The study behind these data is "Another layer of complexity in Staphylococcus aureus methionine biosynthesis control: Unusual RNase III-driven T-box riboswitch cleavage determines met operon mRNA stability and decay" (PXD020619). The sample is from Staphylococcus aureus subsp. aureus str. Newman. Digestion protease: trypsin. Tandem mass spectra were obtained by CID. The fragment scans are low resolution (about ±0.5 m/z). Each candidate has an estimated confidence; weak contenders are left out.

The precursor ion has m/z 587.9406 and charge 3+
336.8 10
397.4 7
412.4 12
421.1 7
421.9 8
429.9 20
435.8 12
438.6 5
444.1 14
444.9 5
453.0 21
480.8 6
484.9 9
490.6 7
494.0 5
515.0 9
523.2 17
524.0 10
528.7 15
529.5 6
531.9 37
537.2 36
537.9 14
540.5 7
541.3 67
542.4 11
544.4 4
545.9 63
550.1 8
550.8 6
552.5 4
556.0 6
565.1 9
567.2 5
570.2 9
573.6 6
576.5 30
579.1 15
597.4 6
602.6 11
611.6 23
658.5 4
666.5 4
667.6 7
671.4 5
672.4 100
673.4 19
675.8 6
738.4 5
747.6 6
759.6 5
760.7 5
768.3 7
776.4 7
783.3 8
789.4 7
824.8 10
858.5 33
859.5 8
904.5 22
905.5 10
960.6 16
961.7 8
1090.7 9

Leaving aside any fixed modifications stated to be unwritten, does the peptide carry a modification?
Yes, this peptide has a heavy SILAC label on R13.

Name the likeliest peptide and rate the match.
FEHTFNQWMENIR(+10)
Assignment confidence: high, 99%

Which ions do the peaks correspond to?
- 336.8: y5++
- 412.4: y3
- 429.9: y6++
- 453.0: b7++
- 484.9: y7-H2O++
- 494.0: y7++
- 541.3: y4
- 542.4: y4 isotope
- 545.9: b8++
- 550.8: y8++
- 611.6: b9++
- 672.4: y5
- 673.4: y5 isotope
- 675.8: b10++
- 776.4: b6
- 789.4: b12++
- 858.5: y6
- 859.5: y6 isotope
- 904.5: b7
- 905.5: b7 isotope
- 1090.7: b8

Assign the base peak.
Ion y5 is the peak at m/z 672.4: the last 5 residues (MENIR), charge 1+.

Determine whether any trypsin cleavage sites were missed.
No missed cleavages.

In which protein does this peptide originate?
Valine--tRNA ligase (valS, A6QHJ8), residues 387 to 399.